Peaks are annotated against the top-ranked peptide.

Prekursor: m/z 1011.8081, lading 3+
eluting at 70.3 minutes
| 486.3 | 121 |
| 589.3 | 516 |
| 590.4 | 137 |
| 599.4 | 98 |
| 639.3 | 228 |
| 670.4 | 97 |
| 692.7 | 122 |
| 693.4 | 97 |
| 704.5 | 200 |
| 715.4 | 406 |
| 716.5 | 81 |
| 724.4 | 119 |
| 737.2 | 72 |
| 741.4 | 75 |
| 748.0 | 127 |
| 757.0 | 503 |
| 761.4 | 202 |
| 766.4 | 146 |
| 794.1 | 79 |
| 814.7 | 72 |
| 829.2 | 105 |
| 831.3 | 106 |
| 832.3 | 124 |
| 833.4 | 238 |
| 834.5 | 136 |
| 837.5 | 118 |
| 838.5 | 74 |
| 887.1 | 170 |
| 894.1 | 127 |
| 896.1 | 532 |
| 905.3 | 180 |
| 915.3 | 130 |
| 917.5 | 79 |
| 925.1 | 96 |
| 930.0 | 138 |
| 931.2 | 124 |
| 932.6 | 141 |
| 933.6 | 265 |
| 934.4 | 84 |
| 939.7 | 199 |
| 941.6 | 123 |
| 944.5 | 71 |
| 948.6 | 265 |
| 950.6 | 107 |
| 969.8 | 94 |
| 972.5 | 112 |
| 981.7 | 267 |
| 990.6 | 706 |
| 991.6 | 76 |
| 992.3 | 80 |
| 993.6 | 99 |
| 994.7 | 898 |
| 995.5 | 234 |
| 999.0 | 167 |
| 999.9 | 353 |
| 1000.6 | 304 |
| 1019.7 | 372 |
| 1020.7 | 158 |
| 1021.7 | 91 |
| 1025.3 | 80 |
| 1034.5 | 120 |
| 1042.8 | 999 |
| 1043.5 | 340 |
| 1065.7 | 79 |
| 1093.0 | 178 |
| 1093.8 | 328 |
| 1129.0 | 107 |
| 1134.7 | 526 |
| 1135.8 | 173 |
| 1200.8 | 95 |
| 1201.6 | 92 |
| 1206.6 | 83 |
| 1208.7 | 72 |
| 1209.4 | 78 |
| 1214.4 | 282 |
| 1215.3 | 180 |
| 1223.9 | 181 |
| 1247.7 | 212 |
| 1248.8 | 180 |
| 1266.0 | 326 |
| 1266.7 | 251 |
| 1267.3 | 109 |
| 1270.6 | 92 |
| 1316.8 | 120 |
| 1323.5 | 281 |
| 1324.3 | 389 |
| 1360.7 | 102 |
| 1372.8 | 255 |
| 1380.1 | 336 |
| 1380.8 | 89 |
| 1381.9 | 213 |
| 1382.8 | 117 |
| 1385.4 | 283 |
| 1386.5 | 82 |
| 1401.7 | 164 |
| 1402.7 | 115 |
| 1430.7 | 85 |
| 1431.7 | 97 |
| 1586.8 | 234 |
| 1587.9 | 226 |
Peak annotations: 589.3 = y5 | 704.5 = y6 +D | 833.4 = y7 +E | 1019.7 = y8 +W | 1134.7 = y9 +D | 1247.7 = y10 +L | 1360.7 = y11 +L | 1586.8 = y13 +PE | 794.1 = y13++ | 1042.8 = y17++ | 1129.0 = y19++ +AT | 1208.7 = y20++ +C[Carbamidomethyl] | 1266.0 = y21++ +N | 1323.5 = y22++ +D | 1380.1 = y23++ +I | 724.4 = b12++ | 837.5 = b14++ +PE | 894.1 = b15++ +L | 1381.9 = b23++ | 486.3 = b4-H2O | 761.4 = b6-NH3 | 715.4 = b12-H2O++ | 950.6 = b8 or b16++ | 590.4 = y5 M+1 | 834.5 = y7 M+1 | 1020.7 = y8 M+1 | 1135.8 = y9 M+1 | 1248.8 = y10 M+1 | 1587.9 = y13 M+1
First choice: QFIDNC[Carbamidomethyl]ATPERDPELLDWEDFGIPR
Estimated confidence: high, 99%
Chemical formula: C134H197N35O44S
Share of listed intensity explained: 36%
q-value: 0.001
Protein match: Uncharacterized protein (Tb09.244.2620, Q38CX2)
Order not shown by the fragments: Q1-F2, A7-T8, P9-D12, P13-E14, F21-I23, P24-R25

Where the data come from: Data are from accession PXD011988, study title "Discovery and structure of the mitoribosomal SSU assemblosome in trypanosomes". Organism(s): Trypanosoma brucei brucei TREU927. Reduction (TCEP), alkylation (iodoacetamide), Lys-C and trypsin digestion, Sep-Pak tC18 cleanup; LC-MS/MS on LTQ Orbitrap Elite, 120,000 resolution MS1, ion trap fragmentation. Sample conditions: strain: TREU927; material: affinity-purified mitoribosomal small subunit assembly intermediate. The protease here was trypsin. Spectra from LTQ Orbitrap Elite. The fragment scans are low resolution (about ±0.5 m/z).